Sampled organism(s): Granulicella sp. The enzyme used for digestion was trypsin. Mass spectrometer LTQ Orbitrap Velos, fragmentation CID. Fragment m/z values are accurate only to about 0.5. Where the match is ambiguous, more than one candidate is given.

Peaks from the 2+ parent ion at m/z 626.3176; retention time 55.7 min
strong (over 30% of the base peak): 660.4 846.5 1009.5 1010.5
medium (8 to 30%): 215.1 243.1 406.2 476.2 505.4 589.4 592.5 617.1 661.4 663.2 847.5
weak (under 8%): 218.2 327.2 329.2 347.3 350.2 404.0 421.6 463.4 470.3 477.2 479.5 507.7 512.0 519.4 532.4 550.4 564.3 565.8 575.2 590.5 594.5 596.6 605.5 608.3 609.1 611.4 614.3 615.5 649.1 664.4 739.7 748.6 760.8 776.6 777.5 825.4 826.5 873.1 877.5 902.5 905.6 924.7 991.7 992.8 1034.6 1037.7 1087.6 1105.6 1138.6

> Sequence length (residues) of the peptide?
Number of residues: 10.

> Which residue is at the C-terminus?
Residue: lysine (K).

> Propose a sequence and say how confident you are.
IEYWALEEAK, probability 99%

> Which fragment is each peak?
215.1 a2; 218.2 y2; 243.1 b2; 329.2 y3-H2O; 347.3 y3; 406.2 b3; 476.2 y4; 477.2 y4 isotope; 505.4 y8++; 564.3 a4; 589.4 y5; 590.5 y5 isotope; 592.5 b4; 617.1 prec-H2O++; 660.4 y6; 661.4 y6 isotope; 663.2 b5; 664.4 b5 isotope; 776.6 b6; 846.5 y7; 847.5 y7 isotope; 877.5 a7; 905.6 b7; 991.7 y8-H2O; 992.8 y8-H2O isotope; 1009.5 y8; 1010.5 y8 isotope; 1034.6 b8; 1105.6 b9; 1138.6 y9

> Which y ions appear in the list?
y2, y3, y4, y5, y6, y7, y8 and y9.

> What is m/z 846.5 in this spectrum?
The m/z 846.5 peak is y7, meaning the last 7 residues (WALEEAK), charge 1+.

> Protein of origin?
Rhamnose utilization protein RhaD (Predicted bifunctional aldolase and dehydrogenase)/NAD(P)-dependent dehydrogenase (Short-subunit alcohol dehydrogenase family) (HDF16_003978, A0A7W8E6H7, Granulicella aggregans), residues 444 to 453.

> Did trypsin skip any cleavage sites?
No missed cleavages.